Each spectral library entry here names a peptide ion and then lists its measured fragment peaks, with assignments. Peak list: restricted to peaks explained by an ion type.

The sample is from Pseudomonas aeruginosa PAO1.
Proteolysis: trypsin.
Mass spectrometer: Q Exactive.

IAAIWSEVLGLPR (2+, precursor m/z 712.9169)
[157.133,0.24](a2) [159.091,0.12](W immonium) [175.119,0.03](y1) [185.128,0.48](b2) [211.143,0.05](internal-LP)
[255.144,0.04](y2-NH3) [256.165,0.77](b3) [272.171,0.20](y2) [274.118,0.01](internal-WS) [300.170,0.06](internal-IW)
[341.254,0.19](a4) [369.248,0.08](b4) [371.207,0.04](internal-AIW) [385.150,0.01](internal-WSE-H2O) [385.254,0.05](y3)
[403.159,0.01](internal-WSE) [502.229,0.01](internal-WSEV) [520.283,0.01](y9-NH3(2+)) [528.795,0.01](y9(2+)) [555.362,0.16](y5)
[654.428,0.16](y6) [753.389,0.01](b7-H2O) [771.404,0.01](b7) [783.471,0.16](y7) [852.485,0.02](y8-H2O)
[870.502,0.65](y8) [1038.575,0.03](y9-H2O) [1056.580,1.00](y9) [1169.664,0.16](y10) [1240.702,0.14](y11)
[1311.740,0.05](y12)
Confidence: confident, 99%

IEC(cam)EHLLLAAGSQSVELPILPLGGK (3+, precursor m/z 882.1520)
[183.150,0.08](internal-LP-CO) [198.087,0.06](internal-SQ-H2O) [211.143,0.18](internal-LP) [216.097,0.06](internal-SQ) [229.118,0.05](internal-VE)
[261.155,0.06](y3) [471.292,0.73](y5) [584.378,0.16](y6) [746.372,0.08](b14-H2O(2+)) [746.863,0.08](b14-NH3(2+))
[782.355,0.19](b6) [794.511,1.00](y8) [895.437,0.10](b7) [907.597,0.24](y9) [1008.514,0.30](b8)
[1036.646,0.39](y10) [1079.554,0.38](b9) [1135.706,0.08](y11) [1150.589,0.11](b10) [1222.738,0.07](y12)
Confidence: confident, 99%